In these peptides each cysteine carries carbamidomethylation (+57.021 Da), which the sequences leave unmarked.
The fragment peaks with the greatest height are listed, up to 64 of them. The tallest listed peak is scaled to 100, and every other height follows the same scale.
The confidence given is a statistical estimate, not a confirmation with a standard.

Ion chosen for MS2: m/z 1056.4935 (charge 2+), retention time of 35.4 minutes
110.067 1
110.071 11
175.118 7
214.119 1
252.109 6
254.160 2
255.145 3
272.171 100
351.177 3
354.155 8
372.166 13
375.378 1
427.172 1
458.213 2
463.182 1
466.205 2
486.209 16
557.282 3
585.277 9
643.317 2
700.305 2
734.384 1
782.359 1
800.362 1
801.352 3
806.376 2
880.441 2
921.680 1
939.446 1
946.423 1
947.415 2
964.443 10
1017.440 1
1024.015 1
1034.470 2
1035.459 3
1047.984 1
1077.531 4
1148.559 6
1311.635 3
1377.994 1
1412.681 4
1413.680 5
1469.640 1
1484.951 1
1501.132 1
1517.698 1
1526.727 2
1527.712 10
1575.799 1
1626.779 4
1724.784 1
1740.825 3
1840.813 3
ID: SFHNVN(deam)TYAIGTYAANDPR (confidence 99%)
Modified residues: deamidation on N6 | Calculated mass: 2110.9708 Da | Bonds covered: 12 of 18 | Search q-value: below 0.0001 | Order not fixed by the main ion series: S1-F2, Y8-A9, G11-T12, A14-D17
Peak identities:
110.071 imm H
175.118 y1
214.119 internal NV
252.109 internal HN
254.160 y2-H2O
255.145 y2-NH3
272.171 y2
351.177 internal HNV
354.155 b3-H2O
372.166 b3
458.213 a4
466.205 internal HNVN(deam)
486.209 b4
557.282 a5
585.277 b5
643.317 y6
700.305 b6
801.352 b7
806.376 y7
939.446 y17++
947.415 y9-NH3
964.443 y9
1017.440 b9-H2O
1035.459 b9
1047.984 precursor-NH3++
1077.531 y10
1311.635 y12
1412.681 y13
1413.680 y13 iso1
1527.712 y14
1626.779 y15
1740.825 y16
1840.813 b17

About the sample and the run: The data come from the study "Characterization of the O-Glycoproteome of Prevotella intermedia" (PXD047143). The sample is from Prevotella intermedia ATCC 25611 = DSM 20706. Conditions of this sample: strain: ATCC 25611. The peptides result from digestion with trypsin. The experiment used Orbitrap Fusion Lumos as its mass spectrometer.